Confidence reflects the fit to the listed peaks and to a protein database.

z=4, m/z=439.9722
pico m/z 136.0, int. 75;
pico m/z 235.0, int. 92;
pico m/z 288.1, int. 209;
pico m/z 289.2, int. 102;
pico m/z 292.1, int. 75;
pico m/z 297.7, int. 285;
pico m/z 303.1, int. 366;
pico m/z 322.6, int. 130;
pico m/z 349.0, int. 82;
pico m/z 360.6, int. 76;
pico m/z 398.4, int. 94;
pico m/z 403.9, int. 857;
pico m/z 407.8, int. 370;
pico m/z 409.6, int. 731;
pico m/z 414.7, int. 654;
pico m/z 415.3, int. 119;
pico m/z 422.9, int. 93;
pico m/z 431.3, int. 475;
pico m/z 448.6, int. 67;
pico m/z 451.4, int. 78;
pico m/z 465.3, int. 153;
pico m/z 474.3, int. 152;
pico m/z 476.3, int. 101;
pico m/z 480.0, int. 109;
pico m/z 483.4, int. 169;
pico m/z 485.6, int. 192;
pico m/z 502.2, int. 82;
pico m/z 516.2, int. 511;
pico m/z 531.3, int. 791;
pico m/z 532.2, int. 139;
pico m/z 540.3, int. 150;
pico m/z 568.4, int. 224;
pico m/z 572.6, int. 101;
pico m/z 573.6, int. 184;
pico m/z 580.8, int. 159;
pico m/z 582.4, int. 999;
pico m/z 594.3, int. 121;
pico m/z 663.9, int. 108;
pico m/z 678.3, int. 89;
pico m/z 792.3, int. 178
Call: (+229.16)-VSDFNHPHYQAGR (near certain)
Modifications: a TMT 6/10/11-plex tag on the N-terminus
Elemental formula: C75[13C]4H114N23[15N]O22
Theoretical neutral mass: 1755.8644 Da
Mass error: -2.7 ppm
Bond coverage: 7 of 12
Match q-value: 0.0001
Neutral mass: 1755.860 Da
Residues whose order the peaks leave open: V1-D3, P7-H8, A11-R13
What each peak is:
582.4	b8++
531.3	b3
409.6	y10+++
414.7	y7++
431.3	y4
303.1	y3
297.7	y5++
485.6	b10+++
792.3	b5 or b12++
483.4	y8++
465.3	b6++
540.3	y9++
532.2	b3 isotope
322.6	y8+++
594.3	y5
663.9	b9++
678.3	b4
360.6	y9+++
136.0	imm(Y)

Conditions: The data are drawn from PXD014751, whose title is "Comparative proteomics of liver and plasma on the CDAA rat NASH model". The material is from Rattus norvegicus. The digest was prepared with trypsin. Spectra were acquired by CID fragmentation; the instrument was Orbitrap Fusion Lumos. Expect fragment mass errors of up to 0.5 m/z.